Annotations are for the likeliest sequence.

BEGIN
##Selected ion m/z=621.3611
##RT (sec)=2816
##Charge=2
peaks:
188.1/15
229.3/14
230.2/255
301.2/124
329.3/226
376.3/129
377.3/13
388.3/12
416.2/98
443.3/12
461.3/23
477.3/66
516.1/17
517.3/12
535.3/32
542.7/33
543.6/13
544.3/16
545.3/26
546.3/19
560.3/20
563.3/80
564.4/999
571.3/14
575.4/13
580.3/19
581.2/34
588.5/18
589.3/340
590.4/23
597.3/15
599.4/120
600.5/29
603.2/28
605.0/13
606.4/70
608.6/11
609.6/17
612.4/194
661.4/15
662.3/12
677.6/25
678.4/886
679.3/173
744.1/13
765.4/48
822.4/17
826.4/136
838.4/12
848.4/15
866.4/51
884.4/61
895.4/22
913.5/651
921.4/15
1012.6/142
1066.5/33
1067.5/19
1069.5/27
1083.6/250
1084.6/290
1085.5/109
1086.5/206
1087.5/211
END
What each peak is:
y1 376.3
y2 477.3
y3 564.4
y4 679.3
y5 826.4
y6 913.5
b1 329.3
b2 416.2
b3 563.3
b4 678.4
b5 765.4
b6 866.4
y6-H2O 895.4
b3-H2O 545.3
a1 301.2
a3 535.3
precursor-H2O^2 612.4
y1 13C 377.3
Proposed sequence: (tmt)-VSFDSTK(tmt) - almost certain
Modifications: a TMT 6/10/11-plex tag on the N-terminus and a TMT 6/10/11-plex tag on K7
Calculated monoisotopic mass: 1240.7069 Da
Matched intensity: 59%
Backbone bonds with an ion: 6 of 6
Protein match: A-kinase anchor protein 17A (AKAP17A, Q02040)
Position in protein: 255-261
Measured neutral mass: 1240.708 Da

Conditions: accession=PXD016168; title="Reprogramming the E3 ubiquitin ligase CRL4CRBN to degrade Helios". Species sampled: Homo sapiens. Sample conditions: run type: fraction series; strain: Jurkat; material: cells; health: T-cell acute lymphoblastic leukemia cell line; time: 4 hours; tmt channels: vehicle (DMSO) x3, ALV1 1 µM, ALV2 1 µM; fraction: 5. Proteolysis: trypsin. Instrument: Orbitrap Fusion Lumos; fragmentation: CID. Fragment tolerance: 0.5 m/z.